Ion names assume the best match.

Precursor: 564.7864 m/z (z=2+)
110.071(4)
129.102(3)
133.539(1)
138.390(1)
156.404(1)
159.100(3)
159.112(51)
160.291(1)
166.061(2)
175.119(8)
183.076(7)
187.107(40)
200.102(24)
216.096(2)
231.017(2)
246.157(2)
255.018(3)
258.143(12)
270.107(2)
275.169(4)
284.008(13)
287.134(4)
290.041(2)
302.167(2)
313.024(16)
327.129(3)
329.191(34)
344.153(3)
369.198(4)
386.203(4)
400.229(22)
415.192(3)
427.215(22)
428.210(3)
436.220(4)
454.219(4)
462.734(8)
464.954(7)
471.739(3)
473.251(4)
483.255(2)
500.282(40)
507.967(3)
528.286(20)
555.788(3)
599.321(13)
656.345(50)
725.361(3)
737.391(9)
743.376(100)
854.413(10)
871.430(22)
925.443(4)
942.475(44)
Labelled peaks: 175.119 is y1+ +R, 329.191 is y3+ +PG, 400.229 is y4+ +A, 528.286 is y5+ +Q, 599.321 is y6+ +A, 656.345 is y7+ +G, 743.376 is y8+ +S, 871.430 is y9+ +Q, 436.220 is y9++, 942.475 is y10+ +A, 471.739 is y10++, 187.107 is b2+ +SV, 258.143 is b3+ +A, 386.203 is b4+ +Q, 725.361 is y8-H2O+, 854.413 is y9-NH3+, 427.215 is y9-H2O++, 925.443 is y10-NH3+, 462.734 is y10-H2O++, 159.112 is a2+, 555.788 is parent-H2O++, 200.102 is int. AQ, 216.096 is int. QS, 287.134 is int. AQS, 344.153 is int. AQSG
Interpretation: SVAQSGAQAPGR (90%)
Mods: none
Molecular formula: C45H77N17O17
Error: -8.9 ppm
Explained intensity: 77%
Backbone bonds with an ion: 9 of 11
Protein: DNA-binding protein REPIN1 (REPIN1, Q9BWE0)
Organism: Homo sapiens
Order not shown by the fragments: S1-V2, P10-G11

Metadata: Sample organism: Homo sapiens. Fragmentation method: HCD.